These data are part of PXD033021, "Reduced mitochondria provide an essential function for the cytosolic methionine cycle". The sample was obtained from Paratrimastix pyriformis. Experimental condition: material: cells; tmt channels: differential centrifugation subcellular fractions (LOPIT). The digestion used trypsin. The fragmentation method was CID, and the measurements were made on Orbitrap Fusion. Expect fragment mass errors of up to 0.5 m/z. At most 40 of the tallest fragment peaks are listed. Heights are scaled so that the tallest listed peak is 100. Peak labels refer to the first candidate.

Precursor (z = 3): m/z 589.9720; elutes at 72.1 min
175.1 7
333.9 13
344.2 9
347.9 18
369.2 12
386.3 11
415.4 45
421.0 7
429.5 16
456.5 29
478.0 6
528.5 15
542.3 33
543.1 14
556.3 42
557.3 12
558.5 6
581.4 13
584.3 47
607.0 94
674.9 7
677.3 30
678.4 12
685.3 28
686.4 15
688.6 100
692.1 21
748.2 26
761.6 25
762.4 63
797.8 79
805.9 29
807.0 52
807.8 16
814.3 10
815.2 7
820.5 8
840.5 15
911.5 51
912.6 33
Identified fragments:
175.1  y1 +R
556.3  y4 +YFA
685.3  y5 +E
814.3  y6 +E
911.5  y7 +P
456.5  y7^2
692.1  y11^2
386.3  b1 +[+229.1629]-R
347.9  b4^2 +PPN
429.5  b5^2 +Y
478.0  b6^2 +P
542.3  b7^2 +E
607.0  b8^2 +E
688.6  b9^2 +Y
762.4  b10^2 +F
797.8  b11^2 +A
677.3  b4-NH3
840.5  b5-NH3
584.3  p-H2O^3
557.3  y4 13C
678.4  b4-NH3 13C
686.4  y5 13C
815.2  y6 13C
912.6  y7 13C
Proposed peptide: [+229.1629]-RPPNYPEEYFAR (0.99)
Modifications: a TMT 6/10/11-plex tag on the N-terminus; Theoretical neutral mass: 1766.8943 Da; Intensity explained: 72%; Backbone bonds with an ion: 9 of 11; Protein: WASH complex subunit 5 (PAPYR_7328, A0ABQ8UDC0); Protein's organism: Paratrimastix pyriformis; Neutral mass: 1766.894 Da; Residues the ladder does not order: P2-N4